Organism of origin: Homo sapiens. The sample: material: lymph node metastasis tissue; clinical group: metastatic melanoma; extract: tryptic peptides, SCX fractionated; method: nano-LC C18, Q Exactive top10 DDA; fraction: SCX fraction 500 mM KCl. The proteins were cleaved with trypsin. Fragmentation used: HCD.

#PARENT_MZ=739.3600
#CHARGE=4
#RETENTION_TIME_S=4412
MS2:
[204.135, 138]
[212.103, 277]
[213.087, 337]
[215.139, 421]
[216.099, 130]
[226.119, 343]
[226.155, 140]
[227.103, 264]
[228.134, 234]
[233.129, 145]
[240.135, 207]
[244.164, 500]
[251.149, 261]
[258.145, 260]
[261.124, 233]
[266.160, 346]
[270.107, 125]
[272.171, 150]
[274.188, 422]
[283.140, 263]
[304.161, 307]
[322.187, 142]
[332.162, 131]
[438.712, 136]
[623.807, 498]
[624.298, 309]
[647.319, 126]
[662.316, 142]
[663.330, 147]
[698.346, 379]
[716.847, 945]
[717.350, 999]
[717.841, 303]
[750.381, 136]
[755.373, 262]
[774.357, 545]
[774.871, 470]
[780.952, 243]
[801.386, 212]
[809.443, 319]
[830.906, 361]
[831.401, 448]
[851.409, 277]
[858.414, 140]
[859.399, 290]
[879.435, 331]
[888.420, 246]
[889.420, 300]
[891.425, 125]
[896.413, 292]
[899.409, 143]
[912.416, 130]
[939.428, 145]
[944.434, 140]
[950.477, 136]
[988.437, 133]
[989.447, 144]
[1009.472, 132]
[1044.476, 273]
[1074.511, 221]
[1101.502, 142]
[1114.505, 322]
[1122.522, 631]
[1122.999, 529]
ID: YPALHKPENQDIDWGALEGETREER selected as M+1 (very likely, 90%)
Chemical formula: C128H193N37O44 | Species: Homo sapiens | Observed mass: 2953.411 Da (M+1 peak)
Fragment matches:
m/z 233.129: a2
m/z 261.124: b2
m/z 304.161: y2
m/z 322.187: int(ALH)
m/z 332.162: b3
m/z 438.712: y7 2+
m/z 623.807: y11 2+
m/z 647.319: b11 2+
m/z 698.346: y24 4+
m/z 716.847: y12 2+
m/z 717.350: y12 2+ iso1
m/z 755.373: b20 3+
m/z 774.357: y13 2+
m/z 801.386: y6-H2O
m/z 830.906: y14 2+
m/z 831.401: y14 2+ iso1
m/z 858.414: y7-H2O
m/z 859.399: y7-NH3
m/z 888.420: y15 2+
m/z 988.437: y8-NH3
m/z 989.447: y8-NH3 iso1
m/z 1009.472: y17 2+
m/z 1101.502: y9-NH3
m/z 1122.522: y19 2+